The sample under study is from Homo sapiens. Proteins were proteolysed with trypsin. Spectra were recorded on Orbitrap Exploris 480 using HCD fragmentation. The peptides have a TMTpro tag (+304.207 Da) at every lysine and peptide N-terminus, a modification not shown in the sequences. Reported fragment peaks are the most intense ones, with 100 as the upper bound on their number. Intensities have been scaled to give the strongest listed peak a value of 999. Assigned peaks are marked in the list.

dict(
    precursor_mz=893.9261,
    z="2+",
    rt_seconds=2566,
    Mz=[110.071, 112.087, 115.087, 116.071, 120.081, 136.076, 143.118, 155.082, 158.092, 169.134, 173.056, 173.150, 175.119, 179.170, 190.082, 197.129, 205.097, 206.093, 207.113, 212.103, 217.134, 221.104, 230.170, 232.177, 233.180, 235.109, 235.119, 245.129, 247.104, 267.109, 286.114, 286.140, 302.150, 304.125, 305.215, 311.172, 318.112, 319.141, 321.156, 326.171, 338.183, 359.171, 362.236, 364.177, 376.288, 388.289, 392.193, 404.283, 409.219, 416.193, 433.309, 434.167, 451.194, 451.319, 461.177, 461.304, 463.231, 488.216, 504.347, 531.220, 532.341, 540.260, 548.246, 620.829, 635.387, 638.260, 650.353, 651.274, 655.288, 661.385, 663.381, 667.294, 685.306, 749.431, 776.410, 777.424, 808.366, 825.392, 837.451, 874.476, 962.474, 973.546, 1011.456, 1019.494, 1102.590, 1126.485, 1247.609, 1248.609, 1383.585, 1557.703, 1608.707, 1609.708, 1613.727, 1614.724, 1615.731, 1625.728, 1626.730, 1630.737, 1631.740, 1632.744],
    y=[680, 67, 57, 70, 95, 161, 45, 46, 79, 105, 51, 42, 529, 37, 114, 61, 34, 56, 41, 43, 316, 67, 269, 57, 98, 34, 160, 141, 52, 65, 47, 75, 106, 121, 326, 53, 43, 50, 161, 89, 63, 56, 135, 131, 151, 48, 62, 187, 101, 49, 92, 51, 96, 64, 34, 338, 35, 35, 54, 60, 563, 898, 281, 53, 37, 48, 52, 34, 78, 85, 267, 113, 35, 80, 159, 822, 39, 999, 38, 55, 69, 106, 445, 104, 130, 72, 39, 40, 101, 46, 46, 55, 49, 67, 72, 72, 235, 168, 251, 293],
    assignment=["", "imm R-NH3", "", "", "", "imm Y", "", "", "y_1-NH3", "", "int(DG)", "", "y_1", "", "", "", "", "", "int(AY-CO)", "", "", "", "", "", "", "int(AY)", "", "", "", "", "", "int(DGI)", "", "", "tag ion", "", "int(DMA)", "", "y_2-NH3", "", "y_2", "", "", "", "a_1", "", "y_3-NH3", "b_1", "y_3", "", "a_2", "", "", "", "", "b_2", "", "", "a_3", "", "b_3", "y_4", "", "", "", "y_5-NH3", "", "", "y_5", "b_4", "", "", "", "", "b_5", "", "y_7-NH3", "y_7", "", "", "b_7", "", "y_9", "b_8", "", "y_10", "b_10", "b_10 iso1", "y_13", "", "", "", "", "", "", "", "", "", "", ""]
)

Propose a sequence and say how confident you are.
  VGAEDADGIDMAYR | 0.99

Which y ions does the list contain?
y1, y2, y3, y4, y5, y7, y9, y10 and y13.